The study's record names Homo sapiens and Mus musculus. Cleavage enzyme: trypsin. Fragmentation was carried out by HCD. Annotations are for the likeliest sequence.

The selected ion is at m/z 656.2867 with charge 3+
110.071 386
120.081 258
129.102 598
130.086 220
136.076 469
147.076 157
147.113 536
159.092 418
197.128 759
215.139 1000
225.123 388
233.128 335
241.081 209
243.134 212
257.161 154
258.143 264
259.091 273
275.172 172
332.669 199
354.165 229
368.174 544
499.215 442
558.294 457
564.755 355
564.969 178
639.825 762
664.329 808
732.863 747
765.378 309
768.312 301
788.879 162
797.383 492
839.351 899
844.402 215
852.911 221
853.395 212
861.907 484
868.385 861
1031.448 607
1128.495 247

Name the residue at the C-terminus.
Lysine, written K.

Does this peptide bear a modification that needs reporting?
No, none to report.

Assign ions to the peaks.
839.35	b(8)
868.39	y(7)
664.33	y(5)
1031.45	y(8)
129.10	y(1)-H2O
368.17	b(3)
147.11	y(1)
136.08	imm(Y)
499.22	b(4)
110.07	imm(H)
564.76	y(9)^2+
765.38	y(6)
768.31	b(7)
1128.50	y(9)
130.09	y(1)-NH3
332.67	y(5)^2+
147.08	y(2)-NH3^2+

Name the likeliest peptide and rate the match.
#1 MVHMPGDAPYCTPEQYK	90%
#2 MVHMPGDAPYCTPEYQK	10%

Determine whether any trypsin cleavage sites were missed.
No site was missed.

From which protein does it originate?
Acid-sensing ion channel 1 (ASIC1, P78348, Homo sapiens), residues 327 to 343; the same sequence is also encoded elsewhere (other genes: 1).